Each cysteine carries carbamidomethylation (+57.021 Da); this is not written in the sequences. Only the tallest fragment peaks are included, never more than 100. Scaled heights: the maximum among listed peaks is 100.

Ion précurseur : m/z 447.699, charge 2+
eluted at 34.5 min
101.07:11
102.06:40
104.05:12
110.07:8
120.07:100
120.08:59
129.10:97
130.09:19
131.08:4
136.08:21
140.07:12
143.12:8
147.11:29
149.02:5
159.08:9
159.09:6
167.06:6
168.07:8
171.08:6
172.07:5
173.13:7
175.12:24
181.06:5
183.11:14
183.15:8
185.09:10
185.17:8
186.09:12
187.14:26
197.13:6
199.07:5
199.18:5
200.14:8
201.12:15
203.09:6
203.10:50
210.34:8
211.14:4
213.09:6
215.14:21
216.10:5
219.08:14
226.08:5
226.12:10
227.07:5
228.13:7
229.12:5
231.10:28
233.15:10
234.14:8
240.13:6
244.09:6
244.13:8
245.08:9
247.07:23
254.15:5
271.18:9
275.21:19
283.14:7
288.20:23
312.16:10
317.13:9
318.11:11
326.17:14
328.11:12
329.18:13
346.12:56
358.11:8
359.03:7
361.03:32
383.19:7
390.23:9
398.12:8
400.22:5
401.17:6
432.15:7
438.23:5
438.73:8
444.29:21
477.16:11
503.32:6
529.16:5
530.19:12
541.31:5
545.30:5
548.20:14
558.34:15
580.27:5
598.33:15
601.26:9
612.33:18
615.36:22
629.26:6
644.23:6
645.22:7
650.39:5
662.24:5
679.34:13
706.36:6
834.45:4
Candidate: TEDMANLT - secure
Theoretical neutral mass: 893.3800 Da
Intensity explained: 32%
Bond coverage: 6 of 7
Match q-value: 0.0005
Protein: Myosin heavy chain, striated muscle-like isoform X1 (LOC116299520, A0A6P8IE54)
Observed mass: 893.383 Da
Specificity: one end was not made by the enzyme
Residues whose order the peaks leave open: T1-E2
Peak identities: y1-H2O 102.06, imm. M 104.05, y1 120.07, a2 203.10, b2-H2O 213.09, y2-H2O 215.14, b2 231.10, y2 233.15, internal-MAN 317.13, internal-DMA 318.11, b3-H2O 328.11, y3-H2O 329.18, b3 346.12, y4-H2O 400.22, internal-DMAN 432.15, b4 477.16, b5-H2O 530.19, b5 548.20, b6-H2O 644.23, b6-NH3 645.22, b6 662.24

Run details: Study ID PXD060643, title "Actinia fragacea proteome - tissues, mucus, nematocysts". Organism: Actinia fragacea. Sample conditions: extract: SDT buffer protein extract, trypsin digest. The digestion used trypsin. Fragmentation by HCD; spectra measured on Q Exactive HF.